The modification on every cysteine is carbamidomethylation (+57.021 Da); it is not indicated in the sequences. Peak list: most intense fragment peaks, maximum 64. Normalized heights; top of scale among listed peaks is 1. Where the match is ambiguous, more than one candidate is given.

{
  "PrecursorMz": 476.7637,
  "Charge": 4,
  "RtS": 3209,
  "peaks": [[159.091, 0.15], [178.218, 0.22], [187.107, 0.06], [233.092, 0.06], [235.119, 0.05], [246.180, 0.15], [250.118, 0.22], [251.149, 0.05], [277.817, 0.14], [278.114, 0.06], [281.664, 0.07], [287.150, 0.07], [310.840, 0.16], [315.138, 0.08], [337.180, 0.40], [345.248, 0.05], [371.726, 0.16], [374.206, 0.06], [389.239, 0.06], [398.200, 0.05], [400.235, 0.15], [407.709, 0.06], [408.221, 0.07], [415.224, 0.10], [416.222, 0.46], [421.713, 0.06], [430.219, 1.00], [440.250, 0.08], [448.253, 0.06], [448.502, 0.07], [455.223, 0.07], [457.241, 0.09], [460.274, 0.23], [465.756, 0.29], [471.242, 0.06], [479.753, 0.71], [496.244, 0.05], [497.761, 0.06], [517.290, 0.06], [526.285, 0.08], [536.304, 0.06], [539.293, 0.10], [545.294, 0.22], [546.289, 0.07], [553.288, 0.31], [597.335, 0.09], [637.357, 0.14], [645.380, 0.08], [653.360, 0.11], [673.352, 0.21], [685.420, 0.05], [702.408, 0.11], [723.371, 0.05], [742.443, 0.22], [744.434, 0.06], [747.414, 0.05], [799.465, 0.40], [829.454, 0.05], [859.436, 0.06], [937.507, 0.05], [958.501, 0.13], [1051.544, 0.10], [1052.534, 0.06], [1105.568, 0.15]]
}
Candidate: LFLEMLEAKVGQEQLR
Estimated probability: 0.90
Mods: none
Calculated monoisotopic mass: 1903.0237 Da
Mass error: +1.0 ppm
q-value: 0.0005
Organism: Homo sapiens
Order taken from the database: L1-K9, V10-G11, E13-R16
Matched peaks:
- 545.294: y4+
- 673.352: y5+
- 337.180: y5++
- 415.224: y7++

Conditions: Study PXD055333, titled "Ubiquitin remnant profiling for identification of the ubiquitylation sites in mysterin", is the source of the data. The sample was prepared from Homo sapiens. Sample details: strain: HEK293T; material: cells; genotype: mysterin RING finger and RZ finger mutant (H4014N/H4509A) overexpression; extract: K-ε-GG ubiquitin remnant peptide enrichment. The peptides come from proteins digested with trypsin. Instrument and fragmentation method: Orbitrap Fusion Lumos, HCD.